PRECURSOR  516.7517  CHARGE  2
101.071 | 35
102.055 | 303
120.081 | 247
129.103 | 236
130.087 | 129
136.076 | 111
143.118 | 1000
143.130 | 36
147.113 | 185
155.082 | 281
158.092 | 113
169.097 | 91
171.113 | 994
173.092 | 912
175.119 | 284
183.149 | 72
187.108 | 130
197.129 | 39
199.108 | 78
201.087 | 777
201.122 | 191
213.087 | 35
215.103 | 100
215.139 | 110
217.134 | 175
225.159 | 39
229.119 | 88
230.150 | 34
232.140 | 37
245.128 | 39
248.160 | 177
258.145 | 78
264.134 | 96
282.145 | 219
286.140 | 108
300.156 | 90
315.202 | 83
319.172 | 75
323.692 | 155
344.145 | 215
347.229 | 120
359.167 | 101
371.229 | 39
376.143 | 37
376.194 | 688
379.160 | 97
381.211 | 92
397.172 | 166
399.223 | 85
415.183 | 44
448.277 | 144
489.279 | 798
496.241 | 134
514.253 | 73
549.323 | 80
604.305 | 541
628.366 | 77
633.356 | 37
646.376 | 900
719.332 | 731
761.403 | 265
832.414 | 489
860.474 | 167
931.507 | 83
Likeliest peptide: AEIDDIGSGR
How sure: very strong, 99%
Other contenders: -
Chemical formula: C41H69N13O18 | Calculated mass: 1031.4884 Da | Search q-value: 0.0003 | Protein match: Glycine cleavage system P protein (GDCP, B7G5Z8) | Position in protein: 916-925 | Organism: Phaeodactylum tricornutum | Neutral mass: 1031.489 Da
Identified fragments: y1 175.119 | y2 232.140 | y3 319.172 | y4 376.194 | y5 489.279 | y6 604.305 | y7 719.332 | y8 832.414 | b2 201.087 | y1-NH3 158.092 | y4-NH3 359.167 | a2 173.092 | internal IGS 258.145 | internal DIG 286.140 | internal IDD 344.145 | immonium E 102.055

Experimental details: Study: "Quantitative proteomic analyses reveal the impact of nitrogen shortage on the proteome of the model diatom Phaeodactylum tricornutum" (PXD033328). Organism of origin: Phaeodactylum tricornutum. Recorded for this sample: strain: Pt1 CCMP2561; material: cells; time: 7 days. Proteins were cut into peptides with trypsin. Spectra were acquired by HCD fragmentation; the instrument was Q Exactive HF.